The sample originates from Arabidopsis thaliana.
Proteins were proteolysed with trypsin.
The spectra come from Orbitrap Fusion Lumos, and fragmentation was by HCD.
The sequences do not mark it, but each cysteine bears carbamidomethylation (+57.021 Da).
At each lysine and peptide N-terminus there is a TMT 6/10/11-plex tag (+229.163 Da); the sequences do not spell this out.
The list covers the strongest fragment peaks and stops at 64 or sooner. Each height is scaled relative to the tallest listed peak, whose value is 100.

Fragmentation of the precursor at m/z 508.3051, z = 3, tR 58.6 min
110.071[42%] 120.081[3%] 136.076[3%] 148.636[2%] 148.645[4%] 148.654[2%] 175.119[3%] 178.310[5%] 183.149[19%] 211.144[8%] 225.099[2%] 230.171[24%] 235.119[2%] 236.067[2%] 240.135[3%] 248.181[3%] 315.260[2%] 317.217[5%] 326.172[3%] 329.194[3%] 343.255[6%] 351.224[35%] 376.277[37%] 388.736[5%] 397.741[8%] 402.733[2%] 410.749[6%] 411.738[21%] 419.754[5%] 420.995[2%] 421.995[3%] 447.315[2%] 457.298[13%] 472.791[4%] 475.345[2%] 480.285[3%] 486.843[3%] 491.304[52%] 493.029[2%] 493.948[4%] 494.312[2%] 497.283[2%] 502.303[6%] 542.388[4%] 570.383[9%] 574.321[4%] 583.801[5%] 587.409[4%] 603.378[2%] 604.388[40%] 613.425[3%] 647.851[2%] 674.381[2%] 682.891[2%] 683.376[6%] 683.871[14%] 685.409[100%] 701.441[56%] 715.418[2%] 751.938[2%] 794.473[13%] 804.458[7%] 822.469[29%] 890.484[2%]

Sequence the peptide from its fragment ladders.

A precursor at m/z 508.3051 with charge 3+ means a neutral mass of 1521.893 Da.

y series, C-terminal end first, starting from the mass of water plus a proton (19.018):
y1 376.277: +357.259 = K(+229.16)
y2 491.304: +115.027 = D
y3 604.388: +113.084 = L/I
y4 701.441: +97.053 = P
Delta mass, final y ion to intact peptide (MH+): 821.46 = residues left unassigned

b series, read from the N-terminus, starting from a proton (1.007):
b1 343.255: +342.248 = L/I with the terminal +229.16
b2 457.298: +114.043 = N
b3 570.383: +113.085 = L/I
b4 685.409: +115.026 = D
b5 822.469: +137.060 = H

Answer: the peptide is LNIDHPLDK, with calculated mass 1521.892 Da. The mass differences alone cannot distinguish L from I.

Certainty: near certain
Peak labels:
376.28	y1
491.30	y2
604.39	y3
701.44	y4
351.22	y4²⁺
419.75	y5²⁺
343.26	b1
457.30	b2
570.38	b3
685.41	b4
822.47	b5
411.74	b5²⁺
574.32	b8²⁺
410.75	y5-H2O²⁺
804.46	b5-H2O
402.73	b5-H2O²⁺
315.26	a1
542.39	a3
794.47	a5
502.30	precursor-H2O³⁺
183.15	int. PL-CO
211.14	int. PL
235.12	int. HP
326.17	int. PLD
110.07	imm(H)
230.17	whole tag